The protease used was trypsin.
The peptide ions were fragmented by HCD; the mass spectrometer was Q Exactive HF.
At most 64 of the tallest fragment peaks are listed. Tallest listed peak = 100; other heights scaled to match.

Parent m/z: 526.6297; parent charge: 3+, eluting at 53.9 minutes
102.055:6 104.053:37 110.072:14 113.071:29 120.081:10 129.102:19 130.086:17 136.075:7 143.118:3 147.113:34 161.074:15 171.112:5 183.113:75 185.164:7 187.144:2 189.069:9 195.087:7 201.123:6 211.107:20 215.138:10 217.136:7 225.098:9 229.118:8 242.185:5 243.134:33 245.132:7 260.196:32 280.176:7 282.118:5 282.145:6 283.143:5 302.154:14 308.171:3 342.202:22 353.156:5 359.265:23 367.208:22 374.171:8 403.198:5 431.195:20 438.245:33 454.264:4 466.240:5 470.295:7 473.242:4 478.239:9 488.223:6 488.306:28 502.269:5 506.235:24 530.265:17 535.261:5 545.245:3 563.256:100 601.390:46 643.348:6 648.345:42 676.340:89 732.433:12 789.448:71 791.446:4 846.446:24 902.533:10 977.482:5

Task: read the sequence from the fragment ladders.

The precursor sits at m/z 526.6297 with charge 3+, so the neutral mass is 1576.867 Da.

y ladder, read from the C-terminal end, beginning with water plus a proton (19.018):
y1 147.113: +128.095 = K
y2 260.196: +113.083 = L/I
y3 359.265: +99.069 = V
y4 488.306: +129.041 = E
y5 601.390: +113.084 = L/I
y6 732.433: +131.043 = M
y7 789.448: +57.015 = G
y8 902.533: +113.085 = L/I
Going from the last y ion to the whole peptide (MH+): 675.34 = a gap, not read here

b series (read from the N-terminus; start 1.007, a proton):
b? 211.107: +210.100 = a gap, not read here
b? 282.145: +71.038 = A
b? 506.235: +224.090 = a gap consistent with H + S
b? 563.256: +57.021 = G
b? 676.340: +113.084 = L/I
b? 846.446: +170.106 = a gap consistent with A + V, or G + L/I
b? 977.482: +131.036 = M

These steps get as far as <gap 210.100>A<gap 224.090>GLLGMLEVLK, leaving the gaps open. Leu and Ile weigh the same, so both are written L.

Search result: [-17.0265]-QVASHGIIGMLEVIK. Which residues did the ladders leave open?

210.100: [-17.0265]-QV, 210.100 by calculation
224.090: SH, 224.091 by calculation
Whole peptide: calculated 1576.865 Da, measured 1576.867.

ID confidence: very strong, 99%
Peak identities: 102.055 = imm. E, 104.053 = imm. M, 110.072 = imm. H, 129.102 = y1-18, 130.086 = y1-17, 143.118 = internal-VA-28, 147.113 = y1, 161.074 = internal-GM-28, 171.112 = internal-VA, 183.113 = a2, 189.069 = internal-GM, 195.087 = internal-HG, 201.123 = internal-EV-28, 211.107 = b2, 215.138 = internal-LE-28, 217.136 = internal-ML-28, 225.098 = internal-SH, 229.118 = internal-EV, 242.185 = y2-18, 243.134 = internal-LE, 245.132 = internal-ML, 260.196 = y2, 282.118 = internal-SHG, 282.145 = b3, 302.154 = internal-IGM, 308.171 = internal-HGI, 342.202 = internal-LEV, 353.156 = internal-ASHG, 359.265 = y3, 374.171 = internal-MLE, 431.195 = internal-GMLE, 470.295 = y4-18, 473.242 = internal-MLEV, 478.239 = a5, 488.223 = b5-18, 488.306 = y4, 506.235 = b5, 535.261 = a6, 545.245 = b6-18, 563.256 = b6, 601.390 = y5, 648.345 = a7, 676.340 = b7, 732.433 = y6, 789.448 = y7, 846.446 = b9, 902.533 = y8, 977.482 = b10